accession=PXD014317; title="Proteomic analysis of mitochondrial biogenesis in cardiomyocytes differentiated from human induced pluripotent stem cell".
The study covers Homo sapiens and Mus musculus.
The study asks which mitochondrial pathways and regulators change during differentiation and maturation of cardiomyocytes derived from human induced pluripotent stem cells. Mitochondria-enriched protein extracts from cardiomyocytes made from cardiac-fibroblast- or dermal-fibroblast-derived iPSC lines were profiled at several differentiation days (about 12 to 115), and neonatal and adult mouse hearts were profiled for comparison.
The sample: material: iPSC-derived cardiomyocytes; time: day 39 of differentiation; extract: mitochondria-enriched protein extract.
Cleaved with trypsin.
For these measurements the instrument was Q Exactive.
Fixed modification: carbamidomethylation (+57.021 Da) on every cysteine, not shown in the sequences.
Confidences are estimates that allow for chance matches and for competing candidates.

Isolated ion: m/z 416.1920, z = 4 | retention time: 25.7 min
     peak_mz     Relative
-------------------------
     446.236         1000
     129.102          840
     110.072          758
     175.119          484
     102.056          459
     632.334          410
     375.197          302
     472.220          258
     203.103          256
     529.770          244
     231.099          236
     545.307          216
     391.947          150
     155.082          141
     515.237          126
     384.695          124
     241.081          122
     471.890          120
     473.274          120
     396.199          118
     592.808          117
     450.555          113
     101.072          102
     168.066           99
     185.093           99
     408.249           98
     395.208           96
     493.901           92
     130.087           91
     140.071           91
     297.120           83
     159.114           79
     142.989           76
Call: TEEEKM[+15.9949]EHSVAAER - 0.90
Precursor mass error: +1.6 ppm
Bonds covered: 6 of 13
Protein: Acyl-coenzyme A thioesterase 11 (ACOT11, Q8WXI4)
Position in protein: 167-180
Order taken from the database: T1-E2, E3-H8, A12-E13
Peaks accounted for:
m/z 175.119: y1
m/z 375.197: y3
m/z 446.236: y4
m/z 545.307: y5
m/z 632.334: y6
m/z 231.099: b2
m/z 203.103: a2
m/z 102.056: imm(E)
m/z 110.072: imm(H)